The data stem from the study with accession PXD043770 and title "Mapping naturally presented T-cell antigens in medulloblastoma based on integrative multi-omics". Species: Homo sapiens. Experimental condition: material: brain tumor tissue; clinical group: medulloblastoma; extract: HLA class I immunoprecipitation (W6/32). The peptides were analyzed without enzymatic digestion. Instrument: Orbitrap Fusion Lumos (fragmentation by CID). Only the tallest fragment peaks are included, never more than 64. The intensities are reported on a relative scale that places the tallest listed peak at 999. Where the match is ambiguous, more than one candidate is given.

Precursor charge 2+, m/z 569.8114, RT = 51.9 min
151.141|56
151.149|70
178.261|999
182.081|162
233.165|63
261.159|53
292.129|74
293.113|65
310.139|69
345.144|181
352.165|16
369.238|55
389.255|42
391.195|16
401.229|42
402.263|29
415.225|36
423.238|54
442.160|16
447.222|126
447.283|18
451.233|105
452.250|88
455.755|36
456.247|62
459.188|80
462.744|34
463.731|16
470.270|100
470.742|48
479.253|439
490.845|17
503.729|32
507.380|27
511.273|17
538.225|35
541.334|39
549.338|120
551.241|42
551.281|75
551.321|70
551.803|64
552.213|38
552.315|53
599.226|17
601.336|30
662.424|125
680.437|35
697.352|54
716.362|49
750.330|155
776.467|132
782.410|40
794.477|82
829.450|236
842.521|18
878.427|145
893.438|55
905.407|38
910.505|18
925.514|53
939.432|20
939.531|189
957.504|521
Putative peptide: EVKPILNYY
ID confidence: 99%
Formula: C55H83N11O15
Theoretical neutral mass: 1137.6070 Da
Explained intensity: 23%
From protein: Integrin alpha-8 (ITGA8, P53708)
Residues: 618-626
Stretches of unproven order: E1-V2, P4-L6
Annotated peaks: 939.531 -> b8-H2O, 345.144 -> y2, 182.081 -> y1, 776.467 -> b7-H2O, 662.424 -> b6-H2O, 549.338 -> b5-H2O, 470.270 -> b8-H2O++, 794.477 -> b7, 459.188 -> y3, 782.410 -> y6, 455.755 -> y7++, 680.437 -> b6, 910.505 -> y7, 442.160 -> y3-NH3, 391.195 -> LNY internal
Likely interfering peptide: FLKPDDIQY, 2+, precursor 569.79. Ions: 261.159 -> b2, 310.139 -> y2, 389.255 -> b3, 601.336 -> b5, 716.362 -> b6, 750.330 -> y6, 829.450 -> b7, 878.427 -> y7, 957.504 -> b8